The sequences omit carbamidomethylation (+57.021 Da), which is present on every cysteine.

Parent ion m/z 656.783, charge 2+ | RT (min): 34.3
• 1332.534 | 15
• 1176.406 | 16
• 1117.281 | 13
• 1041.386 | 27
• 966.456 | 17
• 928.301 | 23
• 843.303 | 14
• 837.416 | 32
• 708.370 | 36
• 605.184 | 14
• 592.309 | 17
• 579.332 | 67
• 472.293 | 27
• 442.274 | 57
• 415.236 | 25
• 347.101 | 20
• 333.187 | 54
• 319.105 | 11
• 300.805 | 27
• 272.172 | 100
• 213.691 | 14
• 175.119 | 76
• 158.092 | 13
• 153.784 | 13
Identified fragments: 158.092 y1-NH3, 175.119 y1, 272.172 y2, 319.105 a3, 347.101 b3, 442.274 y4, 579.332 y5, 605.184 b5, 708.370 y6, 837.416 y7, 928.301 b8, 966.456 y8, 1041.386 b9
Top hit: ADCEEEHGIPR
Confidence: high
Chemical formula: C52H81N17O21S
Intensity explained: 68%
Protein: inorganic diphosphatase (Ppa2, D4A830)
Residues: 65-75
Residues the ladder does not order: A1-C3

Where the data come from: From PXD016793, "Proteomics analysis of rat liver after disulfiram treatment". This sample is of Rattus norvegicus origin. The sample: strain: Sprague-Dawley; material: liver; treatment: disulfiram; dose: 100 mg/kg body weight; medium: standard diet; time: 12 weeks. Digested with trypsin. These are HCD spectra acquired on Q Exactive.